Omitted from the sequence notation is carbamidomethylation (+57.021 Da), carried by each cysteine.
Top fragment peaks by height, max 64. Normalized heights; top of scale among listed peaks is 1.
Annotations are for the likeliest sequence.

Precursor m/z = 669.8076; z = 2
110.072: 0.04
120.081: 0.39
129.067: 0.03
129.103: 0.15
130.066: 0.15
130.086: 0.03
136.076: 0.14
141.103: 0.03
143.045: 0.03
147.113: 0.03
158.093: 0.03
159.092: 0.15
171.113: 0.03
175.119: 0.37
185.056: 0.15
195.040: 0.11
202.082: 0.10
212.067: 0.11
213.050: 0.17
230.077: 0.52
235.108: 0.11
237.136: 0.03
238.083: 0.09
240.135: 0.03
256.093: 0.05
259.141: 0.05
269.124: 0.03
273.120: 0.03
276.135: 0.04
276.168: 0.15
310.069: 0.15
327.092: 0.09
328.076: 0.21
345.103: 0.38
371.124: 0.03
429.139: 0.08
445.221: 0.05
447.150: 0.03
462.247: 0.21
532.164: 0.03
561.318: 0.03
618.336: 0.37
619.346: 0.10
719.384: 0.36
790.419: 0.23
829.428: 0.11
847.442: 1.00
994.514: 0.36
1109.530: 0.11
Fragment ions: 175.119 (y1), 276.168 (y2), 462.247 (y3), 561.318 (y4), 618.336 (y5), 719.384 (y6), 790.419 (y7), 847.442 (y8), 994.514 (y9), 1109.530 (y10), 230.077 (b2), 345.103 (b3), 158.093 (y1-NH3), 259.141 (y2-NH3), 445.221 (y3-NH3), 829.428 (y8-H2O), 212.067 (b2-H2O), 213.050 (b2-NH3), 327.092 (b3-H2O), 328.076 (b3-NH3), 532.164 (b5-NH3), 202.082 (a2), 129.067 (internal GA), 276.135 (internal FGA), 120.081 (F immonium), 159.092 (W immonium)
Call: DNDFGATGVWTR [very strong, 99%]
Molecular formula: C58H83N17O20 | Calculated mass: 1337.6000 Da | Error: +0.5 ppm | Share of listed intensity explained: 77% | Backbone bonds with an ion: 10 of 11 | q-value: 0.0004 | Observed mass: 1337.601 Da | Stretches of unproven order: D1-N2

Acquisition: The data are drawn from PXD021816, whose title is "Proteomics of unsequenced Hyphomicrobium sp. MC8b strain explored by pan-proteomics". Sample from Hyphomicrobium sp. MC8b. The sample: strain: MC8b; material: cells; medium: mineral minimal medium; time: exponential phase; genome: PRJEB40967. The proteins had been digested by trypsin. Which instrument? Q Exactive HF.